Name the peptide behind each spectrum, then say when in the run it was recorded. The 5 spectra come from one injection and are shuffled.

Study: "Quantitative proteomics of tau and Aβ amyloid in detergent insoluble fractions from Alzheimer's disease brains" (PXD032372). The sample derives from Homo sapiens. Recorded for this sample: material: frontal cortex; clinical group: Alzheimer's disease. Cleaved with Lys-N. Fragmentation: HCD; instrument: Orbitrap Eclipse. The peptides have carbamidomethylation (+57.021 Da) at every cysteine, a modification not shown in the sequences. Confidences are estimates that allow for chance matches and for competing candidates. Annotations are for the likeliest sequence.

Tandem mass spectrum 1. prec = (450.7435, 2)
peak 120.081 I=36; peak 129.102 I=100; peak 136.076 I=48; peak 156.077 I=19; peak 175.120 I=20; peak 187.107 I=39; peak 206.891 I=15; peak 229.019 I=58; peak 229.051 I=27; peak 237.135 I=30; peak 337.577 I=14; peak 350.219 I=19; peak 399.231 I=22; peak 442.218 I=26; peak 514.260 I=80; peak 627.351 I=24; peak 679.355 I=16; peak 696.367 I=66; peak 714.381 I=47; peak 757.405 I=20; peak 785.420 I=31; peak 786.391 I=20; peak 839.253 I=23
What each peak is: 187.107 [y2] | 399.231 [b4] | 514.260 [b5] | 627.351 [b6] | 714.381 [b7] | 785.420 [b8] | 696.367 [b7-H2O]
Candidate sequences:
- KGNVDISAP - very strong, 99%
Retention time: 34.3 min

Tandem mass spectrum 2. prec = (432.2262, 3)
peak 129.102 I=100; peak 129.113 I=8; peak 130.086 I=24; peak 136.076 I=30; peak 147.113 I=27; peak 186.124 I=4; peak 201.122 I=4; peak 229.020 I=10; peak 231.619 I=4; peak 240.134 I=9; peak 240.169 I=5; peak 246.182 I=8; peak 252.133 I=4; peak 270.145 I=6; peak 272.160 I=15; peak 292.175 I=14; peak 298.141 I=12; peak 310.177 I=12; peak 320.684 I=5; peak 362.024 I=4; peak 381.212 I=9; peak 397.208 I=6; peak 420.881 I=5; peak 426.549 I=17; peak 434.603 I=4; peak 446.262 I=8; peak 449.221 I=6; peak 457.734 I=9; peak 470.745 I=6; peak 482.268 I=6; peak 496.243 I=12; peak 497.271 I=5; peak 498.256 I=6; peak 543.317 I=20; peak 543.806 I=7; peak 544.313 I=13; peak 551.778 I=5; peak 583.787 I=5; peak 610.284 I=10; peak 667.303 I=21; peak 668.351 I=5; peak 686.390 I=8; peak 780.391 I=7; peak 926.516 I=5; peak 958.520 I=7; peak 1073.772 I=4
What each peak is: 147.113 [y1] | 310.177 [y2] | 381.212 [y3] | 496.243 [y4] | 610.284 [y5] | 667.303 [y6] | 780.391 [y7] | 583.787 [y10++] | 457.734 [b8++] | 129.102 [y1-H2O] | 130.086 [y1-NH3] | 240.134 [b2-H2O] | 497.271 [b4-H2O] | 498.256 [b4-NH3] | 449.221 [b8-NH3++] | 426.549 [p-NH3+++] | 136.076 [imm Y]
Candidate sequences:
- KEKELGNDAYK - very strong, 99%
Retention time: 18.1 min

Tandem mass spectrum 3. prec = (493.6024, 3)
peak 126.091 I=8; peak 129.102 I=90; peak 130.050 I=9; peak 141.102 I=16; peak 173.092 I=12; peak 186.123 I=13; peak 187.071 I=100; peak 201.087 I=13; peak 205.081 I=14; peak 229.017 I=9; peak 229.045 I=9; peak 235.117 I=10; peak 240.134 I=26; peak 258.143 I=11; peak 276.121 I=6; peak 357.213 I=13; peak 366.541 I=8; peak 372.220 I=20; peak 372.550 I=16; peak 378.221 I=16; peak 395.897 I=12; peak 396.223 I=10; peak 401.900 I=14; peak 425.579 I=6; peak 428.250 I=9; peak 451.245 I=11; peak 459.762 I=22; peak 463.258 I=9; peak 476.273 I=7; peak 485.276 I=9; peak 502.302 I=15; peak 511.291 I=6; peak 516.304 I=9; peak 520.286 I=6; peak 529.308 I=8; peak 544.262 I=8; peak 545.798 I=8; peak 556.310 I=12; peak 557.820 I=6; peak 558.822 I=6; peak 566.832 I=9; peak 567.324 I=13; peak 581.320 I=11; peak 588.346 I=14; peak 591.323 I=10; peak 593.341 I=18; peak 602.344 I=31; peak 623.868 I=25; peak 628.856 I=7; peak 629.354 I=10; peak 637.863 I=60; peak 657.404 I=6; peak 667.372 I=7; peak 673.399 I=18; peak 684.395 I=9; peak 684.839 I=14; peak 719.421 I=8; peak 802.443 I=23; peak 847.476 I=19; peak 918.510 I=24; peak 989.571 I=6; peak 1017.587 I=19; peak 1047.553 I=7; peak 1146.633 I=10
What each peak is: 205.081 [y2] | 276.121 [y3] | 258.143 [b2] | 357.213 [b3] | 428.250 [b4] | 485.276 [b5] | 556.310 [b6] | 684.395 [b7] | 918.510 [b9] | 459.762 [b9++] | 516.304 [b10++] | 566.832 [b11++] | 602.344 [b12++] | 637.863 [b13++] | 187.071 [y2-H2O] | 240.134 [b2-H2O] | 667.372 [b7-NH3] | 451.245 [b9-NH3++] | 557.820 [b11-H2O++] | 593.341 [b12-H2O++] | 628.856 [b13-H2O++] | 629.354 [b13-NH3++] | 173.092 [internal-TA] | 201.087 [internal-AE] | 235.117 [internal-PH] | 520.286 [internal-PHITA] | 591.323 [internal-PHITAA]
Candidate sequences:
- KEVAGAKPHITAAEG - very strong, 99%
Retention time: 22.2 min

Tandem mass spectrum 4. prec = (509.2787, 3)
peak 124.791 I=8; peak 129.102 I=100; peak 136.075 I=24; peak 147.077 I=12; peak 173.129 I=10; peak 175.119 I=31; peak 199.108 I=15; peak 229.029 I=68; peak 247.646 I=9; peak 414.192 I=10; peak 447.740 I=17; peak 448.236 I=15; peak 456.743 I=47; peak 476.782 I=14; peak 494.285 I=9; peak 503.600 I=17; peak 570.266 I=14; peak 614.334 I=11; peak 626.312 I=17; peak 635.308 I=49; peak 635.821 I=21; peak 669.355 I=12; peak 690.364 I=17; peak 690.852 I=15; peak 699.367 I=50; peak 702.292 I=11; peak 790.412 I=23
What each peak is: 175.119 [y1] | 494.285 [y3] | 247.646 [y3++] | 456.743 [y6++] | 699.367 [y10++] | 129.102 [b2++] | 447.740 [y6-H2O++] | 448.236 [y6-NH3++] | 570.266 [y8-NH3++] | 626.312 [y9-H2O++] | 690.364 [y10-H2O++] | 690.852 [y10-NH3++] | 503.600 [p-NH3+++] | 136.075 [imm Y]
Candidate sequences:
- KKLEDFRDYRR - very strong, 99%
Retention time: 23.7 min

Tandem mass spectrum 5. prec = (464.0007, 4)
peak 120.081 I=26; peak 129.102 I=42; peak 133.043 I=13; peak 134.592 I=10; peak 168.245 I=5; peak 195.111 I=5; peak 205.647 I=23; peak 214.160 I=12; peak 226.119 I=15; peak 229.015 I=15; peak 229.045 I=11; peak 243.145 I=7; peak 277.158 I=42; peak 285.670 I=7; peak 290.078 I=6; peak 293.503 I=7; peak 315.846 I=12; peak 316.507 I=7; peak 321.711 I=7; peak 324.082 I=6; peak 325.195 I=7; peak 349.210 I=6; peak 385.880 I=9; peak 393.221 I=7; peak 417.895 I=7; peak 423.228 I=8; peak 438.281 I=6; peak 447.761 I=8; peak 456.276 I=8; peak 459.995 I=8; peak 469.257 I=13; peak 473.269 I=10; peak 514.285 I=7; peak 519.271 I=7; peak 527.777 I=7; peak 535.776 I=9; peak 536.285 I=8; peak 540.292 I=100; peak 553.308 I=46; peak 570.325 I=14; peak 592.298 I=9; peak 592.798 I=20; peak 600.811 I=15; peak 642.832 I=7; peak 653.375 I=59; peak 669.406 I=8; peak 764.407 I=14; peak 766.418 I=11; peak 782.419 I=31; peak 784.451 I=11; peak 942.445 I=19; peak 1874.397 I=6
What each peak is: 469.257 [y3] | 540.292 [y4] | 653.375 [y5] | 782.419 [y6] | 942.445 [y7] | 535.776 [y8++] | 592.798 [y9++] | 570.325 [b5] | 285.670 [b5++] | 669.406 [b6] | 456.276 [b8++] | 536.285 [b9++] | 600.811 [b10++] | 514.285 [b13+++] | 764.407 [y6-H2O] | 134.592 [b2-NH3++] | 325.195 [b3-NH3] | 438.281 [b4-NH3] | 553.308 [b5-NH3] | 277.158 [b5-NH3++] | 766.418 [b7-NH3] | 447.761 [b8-NH3++] | 527.777 [b9-NH3++] | 592.298 [b10-NH3++] | 243.145 [internal-NK] | 290.078 [internal-CE] | 120.081 [imm F] | 133.043 [imm C(cam)]
Candidate sequences:
- KRGLDVNKCEIARFF - very strong, 99%
Retention time: 61.4 min